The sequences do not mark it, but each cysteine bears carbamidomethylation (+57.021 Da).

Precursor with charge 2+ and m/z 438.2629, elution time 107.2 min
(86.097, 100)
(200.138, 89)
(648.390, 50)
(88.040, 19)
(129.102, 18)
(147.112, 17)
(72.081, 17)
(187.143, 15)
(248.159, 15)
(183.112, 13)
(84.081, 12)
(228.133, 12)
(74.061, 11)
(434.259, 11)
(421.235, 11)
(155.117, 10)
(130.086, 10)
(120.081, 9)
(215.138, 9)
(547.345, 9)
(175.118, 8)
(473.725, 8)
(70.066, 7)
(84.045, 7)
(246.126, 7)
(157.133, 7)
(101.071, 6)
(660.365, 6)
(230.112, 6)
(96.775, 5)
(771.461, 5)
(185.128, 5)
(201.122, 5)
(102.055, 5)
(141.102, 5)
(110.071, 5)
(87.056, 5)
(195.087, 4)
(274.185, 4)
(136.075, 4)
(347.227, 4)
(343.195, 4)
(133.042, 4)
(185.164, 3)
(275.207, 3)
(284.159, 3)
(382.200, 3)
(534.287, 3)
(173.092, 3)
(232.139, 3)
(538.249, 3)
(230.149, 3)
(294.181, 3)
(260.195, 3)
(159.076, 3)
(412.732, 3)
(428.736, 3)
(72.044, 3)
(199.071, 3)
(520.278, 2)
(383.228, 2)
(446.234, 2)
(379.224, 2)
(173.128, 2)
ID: NITLSVTK
Certainty: 0.99
Other candidates: nothing close
Calculated monoisotopic mass: 874.5124 Da
Bonds covered: 6 of 7
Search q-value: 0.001
Measured neutral mass: 874.511 Da
Stretches of unproven order: N1-I2
Peak identities:
(86.097, 100) imm(L/I)
(200.138, 89) a2
(648.390, 50) y6
(88.040, 19) ?
(129.102, 18) y1-H2O
(147.112, 17) y1
(72.081, 17) imm(V)
(187.143, 15) internal IT-CO
(248.159, 15) y2
(183.112, 13) internal LS-H2O
(84.081, 12) imm(K-NH3)
(228.133, 12) b2
(74.061, 11) imm(T)
(434.259, 11) y4
(421.235, 11) ?
(155.117, 10) ?
(130.086, 10) y1-NH3
(120.081, 9) ?
(215.138, 9) internal IT
(547.345, 9) y5
(175.118, 8) ?
(473.725, 8) ?
(70.066, 7) ?
(84.045, 7) ?
(246.126, 7) ?
(157.133, 7) ?
(101.071, 6) ?
(660.365, 6) ?
(230.112, 6) ?
(96.775, 5) ?
(771.461, 5) ?
(185.128, 5) ?
(201.122, 5) internal LS
(102.055, 5) ?
(141.102, 5) ?
(110.071, 5) ?
(87.056, 5) a1
(195.087, 4) ?
(274.185, 4) ?
(136.075, 4) ?
(347.227, 4) y3
(343.195, 4) ?
(133.042, 4) ?
(185.164, 3) ?
(275.207, 3) ?
(284.159, 3) ?
(382.200, 3) ?
(534.287, 3) ?
(173.092, 3) ?
(232.139, 3) ?
(538.249, 3) ?
(230.149, 3) y2-H2O
(294.181, 3) ?
(260.195, 3) ?
(159.076, 3) ?
(412.732, 3) ?
(428.736, 3) ?
(72.044, 3) ?
(199.071, 3) ?
(520.278, 2) ?
(383.228, 2) ?
(446.234, 2) ?
(379.224, 2) ?
(173.128, 2) internal LS-CO

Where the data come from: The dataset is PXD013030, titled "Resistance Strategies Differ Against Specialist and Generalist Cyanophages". Sample conditions: organism: Synechococcus; treatment: cyanophage infection. Protease: trypsin. Peptides were fragmented with HCD and the spectra were recorded on Q Exactive.